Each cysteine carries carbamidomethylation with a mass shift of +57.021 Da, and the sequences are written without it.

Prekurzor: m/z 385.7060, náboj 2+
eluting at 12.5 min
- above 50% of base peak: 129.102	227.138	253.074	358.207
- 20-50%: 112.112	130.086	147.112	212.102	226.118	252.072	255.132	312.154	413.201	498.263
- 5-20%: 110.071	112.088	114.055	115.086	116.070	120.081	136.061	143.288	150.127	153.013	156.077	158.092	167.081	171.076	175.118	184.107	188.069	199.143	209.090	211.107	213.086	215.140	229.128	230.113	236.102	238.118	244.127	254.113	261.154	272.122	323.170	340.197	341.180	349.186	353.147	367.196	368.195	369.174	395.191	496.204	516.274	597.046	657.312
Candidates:
1) (+26.02)-LDGTPNK (90%)
Modifications: an acetaldehyde adduct on the N-terminus
Calculated mass: 769.3970 Da
Intensity explained: 56%
Cleavages seen: 5 of 6
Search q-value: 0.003
Neutral mass: 769.397 Da
Order not shown by the fragments: L1-D2
Identified fragments:
mz,ion
129.102,y1-H2O
358.207,y3
227.138,a2
255.132,b2
112.112,a1
130.086,y1-NH3
212.102,internal PN
312.154,b3
147.112,y1
413.201,b4
498.263,y5-H2O
261.154,y2
341.180,y3-NH3
516.274,y5
340.197,y3-H2O
244.127,y2-NH3
395.191,b4-H2O
184.107,internal PN-CO

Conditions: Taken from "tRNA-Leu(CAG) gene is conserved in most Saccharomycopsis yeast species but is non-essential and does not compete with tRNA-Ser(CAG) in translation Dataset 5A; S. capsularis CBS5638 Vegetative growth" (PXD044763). Source organism: Saccharomycopsis capsularis. Conditions of this sample: strain: CBS5638; material: cells; time: 3 days (vegetative growth); medium: YPD agar. Cleavage enzyme: trypsin. Run on Q Exactive, fragmented with HCD.